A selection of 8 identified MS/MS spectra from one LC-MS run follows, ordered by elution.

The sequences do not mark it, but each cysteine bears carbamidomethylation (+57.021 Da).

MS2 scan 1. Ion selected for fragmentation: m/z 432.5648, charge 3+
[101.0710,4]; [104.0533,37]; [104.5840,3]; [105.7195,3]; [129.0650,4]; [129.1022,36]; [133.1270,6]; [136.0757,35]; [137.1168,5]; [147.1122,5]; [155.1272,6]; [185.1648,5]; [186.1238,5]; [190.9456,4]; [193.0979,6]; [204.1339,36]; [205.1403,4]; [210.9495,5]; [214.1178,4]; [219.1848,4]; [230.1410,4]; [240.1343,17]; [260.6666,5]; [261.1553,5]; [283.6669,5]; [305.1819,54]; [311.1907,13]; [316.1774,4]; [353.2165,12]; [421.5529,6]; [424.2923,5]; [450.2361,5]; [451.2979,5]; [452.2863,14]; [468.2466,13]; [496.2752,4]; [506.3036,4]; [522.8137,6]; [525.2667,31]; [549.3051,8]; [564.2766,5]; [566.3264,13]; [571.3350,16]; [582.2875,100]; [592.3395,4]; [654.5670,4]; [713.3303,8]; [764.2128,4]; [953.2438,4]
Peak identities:
y1: 147.11
y2: 204.13
y3: 305.18
y4: 468.25
y5: 525.27
y6: 582.29
y7: 713.33
y1-H2O: 129.10
y2-H2O: 186.12
y4-H2O: 450.24
y6-H2O: 564.28
b2-NH3: 240.13
b3-NH3: 353.22
b4-H2O: 451.30
b4-NH3: 452.29
b5-NH3: 566.33
b5-NH3^2: 283.67
a1: 101.07
internal-VN: 214.12
imm(M): 104.05
imm(Y): 136.08
Peptide matches:
1) QKLVNMGGYTGK, 0.99

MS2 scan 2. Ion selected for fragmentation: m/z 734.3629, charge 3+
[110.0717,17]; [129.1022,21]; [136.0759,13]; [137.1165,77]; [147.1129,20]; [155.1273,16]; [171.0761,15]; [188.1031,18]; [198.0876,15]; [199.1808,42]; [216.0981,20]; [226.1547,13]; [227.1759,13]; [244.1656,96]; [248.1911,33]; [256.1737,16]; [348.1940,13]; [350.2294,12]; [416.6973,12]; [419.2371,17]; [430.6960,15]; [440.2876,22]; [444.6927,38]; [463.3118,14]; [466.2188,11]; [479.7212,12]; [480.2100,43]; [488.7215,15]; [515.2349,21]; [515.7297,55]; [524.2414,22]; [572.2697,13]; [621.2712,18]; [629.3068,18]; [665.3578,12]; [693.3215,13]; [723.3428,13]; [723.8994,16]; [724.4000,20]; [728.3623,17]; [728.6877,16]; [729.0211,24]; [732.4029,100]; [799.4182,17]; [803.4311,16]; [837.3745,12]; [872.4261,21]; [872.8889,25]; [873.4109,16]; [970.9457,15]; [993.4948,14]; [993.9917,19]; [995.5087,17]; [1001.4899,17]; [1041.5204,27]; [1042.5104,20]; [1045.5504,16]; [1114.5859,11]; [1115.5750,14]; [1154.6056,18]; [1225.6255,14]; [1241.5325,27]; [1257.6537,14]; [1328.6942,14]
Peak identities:
y1: 147.11
y2: 244.17
y4: 440.29
y7: 799.42
y9: 1041.52
y10: 1154.61
y11: 1225.63
y18^2: 993.49
b2: 216.10
b9^2: 488.72
b10^2: 524.24
y1-H2O: 129.10
y2-H2O: 226.15
b2-H2O: 198.09
b8-NH3^2: 444.69
b9-H2O^2: 479.72
b9-NH3^2: 480.21
b10-H2O^2: 515.23
b10-NH3^2: 515.73
b11-NH3^2: 572.27
b13-NH3^2: 693.32
b15-NH3^2: 837.37
b16-NH3^2: 872.89
b18-NH3^2: 970.95
a2: 188.10
prec-H2O^3: 728.36
prec-NH3^3: 728.69
imm(H): 110.07
prec-NH3^3+i: 729.02
y18^2+i: 993.99
Peptide matches:
1) QSPFHGNHAAINQCQAPVPK, 0.90

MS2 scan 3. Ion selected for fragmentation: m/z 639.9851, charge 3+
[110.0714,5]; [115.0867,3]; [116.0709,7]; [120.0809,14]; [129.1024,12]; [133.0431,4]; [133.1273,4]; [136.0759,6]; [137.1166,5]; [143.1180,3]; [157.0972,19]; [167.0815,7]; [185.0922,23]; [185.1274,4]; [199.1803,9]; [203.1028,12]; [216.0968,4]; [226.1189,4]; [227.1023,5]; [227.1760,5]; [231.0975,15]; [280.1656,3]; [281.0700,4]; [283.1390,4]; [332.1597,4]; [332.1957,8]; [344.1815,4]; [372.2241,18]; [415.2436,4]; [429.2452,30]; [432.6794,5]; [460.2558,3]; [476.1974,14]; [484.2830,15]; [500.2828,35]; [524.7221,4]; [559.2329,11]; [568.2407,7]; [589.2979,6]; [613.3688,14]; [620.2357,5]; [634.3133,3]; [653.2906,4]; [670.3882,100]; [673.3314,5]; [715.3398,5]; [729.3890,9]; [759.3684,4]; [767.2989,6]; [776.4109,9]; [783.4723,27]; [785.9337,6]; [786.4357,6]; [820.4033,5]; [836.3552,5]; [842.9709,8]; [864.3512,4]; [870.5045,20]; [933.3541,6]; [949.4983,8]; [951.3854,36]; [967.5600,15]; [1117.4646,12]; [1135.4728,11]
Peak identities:
y4: 372.22
y5: 429.25
y6: 500.28
y7: 613.37
y8: 670.39
y9: 783.47
y10: 870.50
y11: 967.56
y11^2: 484.28
b2: 185.09
b3: 332.16
b4: 460.26
b5: 589.30
b7: 836.36
b8: 951.39
b8^2: 476.20
b9^2: 524.72
b10: 1135.47
b10^2: 568.24
b12^2: 653.29
y1-H2O: 129.10
b2-H2O: 167.08
b10-H2O: 1117.46
b10-H2O^2: 559.23
a2: 157.10
prec-NH3^3: 634.31
internal-LA: 185.13
internal-AGP: 226.12
internal-AGPG: 283.14
imm(F): 120.08
imm(C(cam)): 133.04
Peptide matches:
1) SPFKESCDPSLGLAGPGAK, 0.99

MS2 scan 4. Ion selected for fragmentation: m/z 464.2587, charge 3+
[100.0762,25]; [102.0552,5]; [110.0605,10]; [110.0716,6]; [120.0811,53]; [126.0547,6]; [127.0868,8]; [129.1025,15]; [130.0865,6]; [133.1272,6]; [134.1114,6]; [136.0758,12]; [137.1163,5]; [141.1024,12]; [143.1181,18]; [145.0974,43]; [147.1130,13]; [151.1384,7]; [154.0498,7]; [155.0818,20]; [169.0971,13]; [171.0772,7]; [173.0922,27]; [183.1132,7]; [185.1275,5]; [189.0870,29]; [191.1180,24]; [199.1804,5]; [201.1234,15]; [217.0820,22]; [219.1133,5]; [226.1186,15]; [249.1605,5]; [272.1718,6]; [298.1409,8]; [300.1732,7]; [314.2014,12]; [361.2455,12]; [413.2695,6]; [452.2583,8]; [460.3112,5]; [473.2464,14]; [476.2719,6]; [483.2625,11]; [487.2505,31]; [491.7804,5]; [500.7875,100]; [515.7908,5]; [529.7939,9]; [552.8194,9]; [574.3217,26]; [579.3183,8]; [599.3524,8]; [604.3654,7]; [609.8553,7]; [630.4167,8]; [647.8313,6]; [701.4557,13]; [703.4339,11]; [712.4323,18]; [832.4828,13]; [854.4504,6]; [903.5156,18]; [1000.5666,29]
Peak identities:
y1: 147.11
y3: 361.25
y4: 476.27
y5: 604.37
y6: 703.43
y7: 832.48
y8: 903.52
y8^2: 452.26
y9: 1000.57
y9^2: 500.79
y10^2: 574.32
b2: 173.09
y1-H2O: 129.10
y1-NH3: 130.09
y9-H2O^2: 491.78
b2-H2O: 155.08
b3-H2O: 226.12
a2: 145.10
internal-PA-CO: 141.10
internal-PA: 169.10
internal-AF-CO: 191.12
internal-AF: 219.11
internal-PAE: 298.14
imm(E): 102.06
imm(F): 120.08
Peptide matches:
1) ATAFPAEVKDLTK, 0.99

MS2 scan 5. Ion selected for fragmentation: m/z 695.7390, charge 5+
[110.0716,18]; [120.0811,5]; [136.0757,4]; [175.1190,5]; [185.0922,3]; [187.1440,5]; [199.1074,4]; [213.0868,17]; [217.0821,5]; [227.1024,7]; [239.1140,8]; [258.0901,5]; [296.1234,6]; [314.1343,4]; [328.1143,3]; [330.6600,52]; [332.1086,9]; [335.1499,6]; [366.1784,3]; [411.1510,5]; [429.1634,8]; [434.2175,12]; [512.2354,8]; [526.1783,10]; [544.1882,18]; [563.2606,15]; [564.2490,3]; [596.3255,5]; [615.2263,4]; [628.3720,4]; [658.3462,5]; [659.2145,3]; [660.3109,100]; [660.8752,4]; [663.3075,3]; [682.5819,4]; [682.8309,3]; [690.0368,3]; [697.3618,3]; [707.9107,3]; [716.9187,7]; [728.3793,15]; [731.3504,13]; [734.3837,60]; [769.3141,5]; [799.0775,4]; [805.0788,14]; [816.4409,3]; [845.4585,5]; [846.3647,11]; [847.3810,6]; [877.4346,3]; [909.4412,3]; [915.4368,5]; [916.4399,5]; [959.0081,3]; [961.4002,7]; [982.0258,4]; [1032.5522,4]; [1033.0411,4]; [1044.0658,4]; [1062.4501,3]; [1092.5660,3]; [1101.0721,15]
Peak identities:
y1: 175.12
y2: 335.15
y3: 434.22
y4: 563.26
y5: 660.31
y5^2: 330.66
y6: 731.35
y6^2: 366.18
y8: 961.40
y9: 1062.45
b2: 239.11
b10^2: 596.33
b12^2: 716.92
b14^2: 845.46
b17^3: 658.35
b19^2: 1101.07
b19^3: 734.38
b21^3: 805.08
b24^3: 915.44
b12-H2O^2: 707.91
b19-NH3^2: 1092.57
internal-DP-CO: 185.09
internal-PE-CO: 199.11
internal-DP: 213.09
internal-DT: 217.08
internal-PE: 227.10
internal-PC: 258.09
internal-PDT-H2O: 296.12
internal-PDT: 314.13
internal-DPD: 328.11
internal-DTD: 332.11
internal-DPDT: 429.16
internal-PEGLD: 512.24
internal-PDTDD: 544.19
internal-PDTDDA: 615.23
imm(H): 110.07
Peptide matches:
1) HTAQLREELLKLPCPEGLDPDTDDAPEVCR, 0.99

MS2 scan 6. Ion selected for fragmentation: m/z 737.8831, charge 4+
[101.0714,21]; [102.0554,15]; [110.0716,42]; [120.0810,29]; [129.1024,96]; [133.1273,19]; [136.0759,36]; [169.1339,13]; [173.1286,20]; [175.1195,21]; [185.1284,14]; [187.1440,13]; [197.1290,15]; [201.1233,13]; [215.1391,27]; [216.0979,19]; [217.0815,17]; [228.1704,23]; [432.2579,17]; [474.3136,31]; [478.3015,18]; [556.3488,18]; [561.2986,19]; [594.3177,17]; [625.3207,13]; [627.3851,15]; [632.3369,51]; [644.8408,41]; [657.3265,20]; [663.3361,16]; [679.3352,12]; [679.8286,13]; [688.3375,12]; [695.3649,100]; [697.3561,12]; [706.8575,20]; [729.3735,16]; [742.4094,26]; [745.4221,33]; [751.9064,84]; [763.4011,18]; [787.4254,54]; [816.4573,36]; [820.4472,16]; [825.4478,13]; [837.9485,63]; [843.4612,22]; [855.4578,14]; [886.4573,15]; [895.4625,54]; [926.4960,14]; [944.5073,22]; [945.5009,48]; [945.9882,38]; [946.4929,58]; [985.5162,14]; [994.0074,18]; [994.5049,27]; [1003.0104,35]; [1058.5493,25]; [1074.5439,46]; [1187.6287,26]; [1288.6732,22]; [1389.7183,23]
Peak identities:
y1: 175.12
y3: 432.26
y4: 561.30
y5: 632.34
y6: 745.42
y7: 816.46
y8: 945.50
y9: 1074.54
y10: 1187.63
y10^2: 594.32
y11: 1288.67
y11^2: 644.84
y12: 1389.72
y12^2: 695.36
y13^2: 751.91
y14^2: 787.43
y15^2: 837.95
y16^2: 895.46
y17^2: 945.99
y18^2: 1003.01
b2: 228.17
b5: 556.35
b6: 627.39
b7: 742.41
b8: 843.46
b9: 944.51
b10: 1058.55
b13^2: 688.34
y16-H2O^2: 886.46
y18-NH3^2: 994.50
b8-H2O: 825.45
b9-H2O: 926.50
b13-H2O^2: 679.34
b13-NH3^2: 679.83
b19-NH3^2: 994.01
internal-SL-CO: 173.13
internal-AL: 185.13
internal-LT-CO: 187.14
internal-LT-H2O: 197.13
internal-SL: 201.12
internal-LT: 215.14
internal-TN: 216.10
internal-DT: 217.08
imm(Q): 101.07
imm(E): 102.06
y17^2+i: 946.49
Peptide matches:
1) VKSLQADTTNTDTALTTLEEALAEKER, 0.99

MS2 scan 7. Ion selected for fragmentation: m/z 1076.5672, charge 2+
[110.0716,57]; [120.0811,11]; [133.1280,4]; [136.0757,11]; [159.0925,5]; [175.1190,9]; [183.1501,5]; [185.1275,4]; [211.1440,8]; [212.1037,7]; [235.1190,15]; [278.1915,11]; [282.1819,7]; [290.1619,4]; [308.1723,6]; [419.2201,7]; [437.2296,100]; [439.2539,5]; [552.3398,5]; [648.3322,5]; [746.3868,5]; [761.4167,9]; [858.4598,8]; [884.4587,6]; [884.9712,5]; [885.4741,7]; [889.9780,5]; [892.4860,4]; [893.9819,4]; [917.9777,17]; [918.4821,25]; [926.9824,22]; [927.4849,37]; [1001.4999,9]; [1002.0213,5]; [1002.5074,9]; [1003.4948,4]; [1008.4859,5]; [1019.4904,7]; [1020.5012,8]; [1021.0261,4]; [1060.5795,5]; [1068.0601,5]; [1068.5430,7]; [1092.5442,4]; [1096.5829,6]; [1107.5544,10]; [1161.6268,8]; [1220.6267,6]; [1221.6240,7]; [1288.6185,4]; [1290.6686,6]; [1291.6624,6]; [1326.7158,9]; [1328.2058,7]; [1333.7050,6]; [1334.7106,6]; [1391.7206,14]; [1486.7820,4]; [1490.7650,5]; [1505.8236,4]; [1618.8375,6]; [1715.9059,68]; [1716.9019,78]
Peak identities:
y1: 175.12
y9: 1060.58
y10: 1161.63
y11: 1290.67
y14: 1618.84
y15: 1715.91
y15^2: 858.46
y16^2: 926.98
b3: 437.23
b5: 648.33
b6: 761.42
b9: 1092.54
b12: 1391.72
y13-H2O: 1486.78
y16-H2O^2: 917.98
y16-NH3^2: 918.48
b3-H2O: 419.22
prec-NH3^2: 1068.06
internal-PN: 212.10
internal-HP: 235.12
imm(H): 110.07
imm(W): 159.09
y16^2+i: 927.48
y11+i: 1291.66
y15+i: 1716.90
Peptide matches:
1) IWHPNITETGEICLSLLR, 0.99

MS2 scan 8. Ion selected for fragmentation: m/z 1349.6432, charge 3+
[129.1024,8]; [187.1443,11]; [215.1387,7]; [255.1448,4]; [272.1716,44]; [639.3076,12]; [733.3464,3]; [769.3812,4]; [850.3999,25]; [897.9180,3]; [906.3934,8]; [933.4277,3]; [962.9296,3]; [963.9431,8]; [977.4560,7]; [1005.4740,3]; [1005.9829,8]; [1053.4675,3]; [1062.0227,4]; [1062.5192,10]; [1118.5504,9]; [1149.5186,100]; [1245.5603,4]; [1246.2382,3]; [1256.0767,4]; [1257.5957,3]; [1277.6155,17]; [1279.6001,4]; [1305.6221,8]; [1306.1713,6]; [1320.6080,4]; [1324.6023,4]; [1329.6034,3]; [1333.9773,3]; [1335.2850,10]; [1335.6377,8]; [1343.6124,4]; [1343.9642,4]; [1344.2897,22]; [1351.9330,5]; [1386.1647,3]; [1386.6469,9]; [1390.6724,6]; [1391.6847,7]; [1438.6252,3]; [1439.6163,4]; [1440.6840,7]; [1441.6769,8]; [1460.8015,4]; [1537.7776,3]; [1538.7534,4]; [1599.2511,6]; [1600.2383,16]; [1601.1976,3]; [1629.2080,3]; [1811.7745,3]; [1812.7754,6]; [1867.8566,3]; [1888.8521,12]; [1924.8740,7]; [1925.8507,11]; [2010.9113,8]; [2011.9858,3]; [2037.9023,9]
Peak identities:
y2: 272.17
y8: 850.40
y11: 1149.52
y12: 1277.62
y12^2: 639.31
y13: 1390.67
y14: 1537.78
y14^2: 769.38
y19^2: 1005.47
y20^2: 1062.02
y21^2: 1118.55
y26^2: 1440.68
b2: 215.14
b12: 1438.63
b15: 1811.77
b15^2: 906.39
b16: 1924.87
b16^2: 962.93
b28^2: 1599.25
y2-NH3: 255.14
b8-H2O: 933.43
b11-H2O: 1305.62
b23-NH3^2: 1320.61
a2: 187.14
prec-H2O^3: 1343.61
prec-NH3^3: 1343.96
y13+i: 1391.68
b12+i: 1439.62
b15+i: 1812.78
Peptide matches:
1) TLVGCFLCTDRDCNVILGSAQEFLKPSDSFSAGEPR, 0.90

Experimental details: The sample under study is from Homo sapiens. Conditions of this sample: extract: whole proteome; method: triplex SILAC (light/medium/heavy), basic reversed-phase fractionation, Q Exactive; silac mix: light DMSO, medium lenalidomide 1 uM, heavy lenalidomide 10 uM; fraction: 03. Digestion was done with trypsin. Which fragmentation method? HCD.